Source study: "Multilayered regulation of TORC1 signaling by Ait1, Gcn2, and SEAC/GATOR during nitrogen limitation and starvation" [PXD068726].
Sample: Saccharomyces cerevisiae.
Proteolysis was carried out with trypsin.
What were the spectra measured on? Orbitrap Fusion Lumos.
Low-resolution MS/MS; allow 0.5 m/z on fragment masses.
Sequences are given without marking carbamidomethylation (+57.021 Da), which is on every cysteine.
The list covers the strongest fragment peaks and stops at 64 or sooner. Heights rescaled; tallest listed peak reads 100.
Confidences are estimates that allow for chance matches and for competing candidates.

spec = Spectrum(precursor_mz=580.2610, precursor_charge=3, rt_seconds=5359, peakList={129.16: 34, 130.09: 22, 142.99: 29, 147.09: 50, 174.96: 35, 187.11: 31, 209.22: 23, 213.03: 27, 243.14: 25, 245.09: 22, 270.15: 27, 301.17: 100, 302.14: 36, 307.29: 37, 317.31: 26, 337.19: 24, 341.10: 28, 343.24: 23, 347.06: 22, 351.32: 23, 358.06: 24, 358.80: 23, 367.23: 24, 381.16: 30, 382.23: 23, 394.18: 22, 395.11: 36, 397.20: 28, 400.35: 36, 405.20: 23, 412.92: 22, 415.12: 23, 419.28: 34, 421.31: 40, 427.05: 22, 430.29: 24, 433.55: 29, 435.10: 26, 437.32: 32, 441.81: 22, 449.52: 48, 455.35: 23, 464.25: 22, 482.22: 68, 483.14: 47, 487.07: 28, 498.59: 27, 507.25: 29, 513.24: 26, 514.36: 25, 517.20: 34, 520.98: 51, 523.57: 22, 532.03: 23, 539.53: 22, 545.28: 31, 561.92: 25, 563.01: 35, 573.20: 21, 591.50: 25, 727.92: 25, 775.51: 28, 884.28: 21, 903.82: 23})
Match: VSPDDSQDNS[Phospho]PSLGIK
Reliability: 0.65
Runners-up: VSPDDS[Phospho]QDNSPSLGIK, 0.15; VS[Phospho]PDDSQDNSPSLGIK, 0.10; VSPDDSQDNSPS[Phospho]LGIK, 0.05
Same sequence; the site is what is uncertain.
Measured neutral mass: 1737.761 Da
Fragment assignments under the best match: y1-H2O 129.16, y1 147.09, b2 187.11, y2-NH3 243.14, y3 317.31, b4-H2O 381.16, y4 430.29, y5 517.20, y10-H3PO4 2+ 520.98, b11-H3PO4 2+ or b10 2+ 563.01